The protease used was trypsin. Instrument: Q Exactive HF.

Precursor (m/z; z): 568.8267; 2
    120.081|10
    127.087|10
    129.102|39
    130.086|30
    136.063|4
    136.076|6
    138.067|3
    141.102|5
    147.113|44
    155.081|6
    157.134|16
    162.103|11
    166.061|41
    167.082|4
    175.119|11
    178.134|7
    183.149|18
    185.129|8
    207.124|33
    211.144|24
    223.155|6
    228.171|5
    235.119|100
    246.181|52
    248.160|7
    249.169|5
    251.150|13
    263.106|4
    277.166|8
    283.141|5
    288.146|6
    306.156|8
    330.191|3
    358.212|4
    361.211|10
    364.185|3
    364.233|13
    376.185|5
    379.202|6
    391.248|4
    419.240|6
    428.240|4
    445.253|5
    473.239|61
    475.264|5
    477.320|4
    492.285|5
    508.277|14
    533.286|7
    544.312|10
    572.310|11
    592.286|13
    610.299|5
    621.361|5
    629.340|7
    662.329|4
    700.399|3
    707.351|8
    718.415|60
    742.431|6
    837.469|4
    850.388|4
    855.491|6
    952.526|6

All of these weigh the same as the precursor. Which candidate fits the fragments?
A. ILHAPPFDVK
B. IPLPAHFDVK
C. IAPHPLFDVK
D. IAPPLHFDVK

Candidate C. Matching the b and y ions to the spectrum gives 5 for A, 5 for B, 10 for C and 7 for D.

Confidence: confident
Peak assignments: 120.08 is imm. F | 129.10 is y(1)-H2O | 130.09 is y(1)-NH3 | 147.11 is y(1) | 157.13 is a(2) | 185.13 is b(2) | 228.17 is y(2)-H2O | 246.18 is y(2) | 306.16 is internal APH | 358.21 is internal PLF | 361.21 is y(3) | 376.19 is internal LFD | 391.25 is a(4) | 419.24 is b(4) | 428.24 is y(7) 2+ | 445.25 is internal PHPL | 473.24 is internal PLFD | 508.28 is y(4) | 572.31 is internal PLFDV | 621.36 is y(5) | 700.40 is y(6)-H2O | 707.35 is internal PHPLFD | 718.42 is y(6) | 837.47 is y(7)-H2O | 952.53 is y(8)
Likely interfering peptide: GPQLLHIMTK/2 at m/z 569.33, with 155.08 is b(2) | 248.16 is y(2) | 283.14 is b(3) | 379.20 is y(3) | 492.29 is y(4) | 629.34 is y(5) | 742.43 is y(6)